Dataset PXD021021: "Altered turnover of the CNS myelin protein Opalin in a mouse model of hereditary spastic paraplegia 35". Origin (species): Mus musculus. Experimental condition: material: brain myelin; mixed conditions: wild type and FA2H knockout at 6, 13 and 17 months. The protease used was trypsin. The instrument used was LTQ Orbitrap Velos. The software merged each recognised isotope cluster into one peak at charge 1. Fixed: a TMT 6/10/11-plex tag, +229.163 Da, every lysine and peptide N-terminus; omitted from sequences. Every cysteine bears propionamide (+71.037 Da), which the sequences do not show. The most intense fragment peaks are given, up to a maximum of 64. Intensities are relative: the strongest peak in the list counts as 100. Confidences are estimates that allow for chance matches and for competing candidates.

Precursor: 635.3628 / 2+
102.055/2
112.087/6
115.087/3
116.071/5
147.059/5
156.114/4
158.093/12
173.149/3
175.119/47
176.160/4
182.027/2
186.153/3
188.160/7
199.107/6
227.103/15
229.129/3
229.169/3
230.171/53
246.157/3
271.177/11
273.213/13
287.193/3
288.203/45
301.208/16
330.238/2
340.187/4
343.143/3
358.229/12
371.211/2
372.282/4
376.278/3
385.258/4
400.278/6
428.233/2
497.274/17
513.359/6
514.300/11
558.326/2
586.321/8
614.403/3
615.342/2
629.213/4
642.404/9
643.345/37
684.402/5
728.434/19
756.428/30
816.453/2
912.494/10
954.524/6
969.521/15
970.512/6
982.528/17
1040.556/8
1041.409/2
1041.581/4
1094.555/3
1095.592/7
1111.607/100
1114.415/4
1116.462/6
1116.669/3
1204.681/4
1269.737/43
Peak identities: 102.055 is immonium E, 112.087 is immonium R-NH3, 158.093 is y1-NH3, 175.119 is y1, 199.107 is int PE-CO, 227.103 is int PE, 230.171 is cleaved tag, 271.177 is y2-NH3, 273.213 is a1, 288.203 is y2, 301.208 is b1, 330.238 is a2, 340.187 is int LPE, 343.143 is int GPMG, 358.229 is b2, 497.274 is y4-NH3, 514.300 is y4, 558.326 is a4, 586.321 is b4, 643.345 is b5, 684.402 is y6, 728.434 is a6, 756.428 is b6, 912.494 is y8, 954.524 is a8, 969.521 is y9, 982.528 is b8
Proposed peptides: {"AGPMGLPEIR": "high, 99%"}
Mods: only the fixed ones | Elemental formula: C53[13C]4H97N14[15N]O15S | Theoretical neutral mass: 1268.7114 Da | Mass error: -0.3 ppm | Explained intensity: 60% | Source protein: Phosphatase and actin regulator 1 (Phactr1, Q2M3X8) | Organism: Mus musculus | Neutral mass: 1268.711 Da